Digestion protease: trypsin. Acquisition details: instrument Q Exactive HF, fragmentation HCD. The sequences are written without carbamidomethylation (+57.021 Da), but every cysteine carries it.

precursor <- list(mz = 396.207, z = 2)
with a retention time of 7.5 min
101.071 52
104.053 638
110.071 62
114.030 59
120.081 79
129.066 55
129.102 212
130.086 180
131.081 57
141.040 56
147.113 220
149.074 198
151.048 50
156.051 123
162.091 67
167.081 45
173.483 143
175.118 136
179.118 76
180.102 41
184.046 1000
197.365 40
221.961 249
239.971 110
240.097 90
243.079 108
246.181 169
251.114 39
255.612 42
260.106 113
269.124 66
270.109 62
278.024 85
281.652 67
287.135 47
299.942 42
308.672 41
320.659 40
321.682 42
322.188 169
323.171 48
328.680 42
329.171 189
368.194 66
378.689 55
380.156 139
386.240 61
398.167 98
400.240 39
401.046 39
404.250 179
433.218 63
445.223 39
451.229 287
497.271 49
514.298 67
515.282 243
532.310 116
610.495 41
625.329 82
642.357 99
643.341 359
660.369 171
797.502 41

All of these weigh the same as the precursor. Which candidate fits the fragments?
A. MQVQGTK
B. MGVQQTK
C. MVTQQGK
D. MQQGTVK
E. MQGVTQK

The answer is MQQGTVK, option D.

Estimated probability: 98%
Ion assignments:
101.07,immonium Q
104.05,immonium M
129.10,y1-H2O
130.09,y1-NH3
147.11,y1
243.08,b2-NH3
246.18,y2
260.11,b2
269.12,QGT-H2O internal
287.14,QGT internal
321.68,y6-H2O++
386.24,y4-H2O
404.25,y4
514.30,y5-H2O
515.28,y5-NH3
532.31,y5
642.36,y6-H2O
643.34,y6-NH3
660.37,y6